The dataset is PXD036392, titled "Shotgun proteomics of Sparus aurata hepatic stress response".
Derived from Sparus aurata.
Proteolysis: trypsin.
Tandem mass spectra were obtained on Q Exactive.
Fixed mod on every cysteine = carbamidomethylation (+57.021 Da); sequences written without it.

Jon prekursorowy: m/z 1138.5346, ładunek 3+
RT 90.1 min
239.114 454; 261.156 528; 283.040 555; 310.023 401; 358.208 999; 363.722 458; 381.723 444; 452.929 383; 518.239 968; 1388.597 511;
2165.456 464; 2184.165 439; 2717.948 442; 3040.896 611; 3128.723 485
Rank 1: HTIVDENSNGNGPAWASGVNKDDYQLICPNK (prob. 0.60)
Ions assigned: 239.114 = b2, 261.156 = y2, 358.208 = y3, 518.239 = y4, 1388.597 = b14-H2O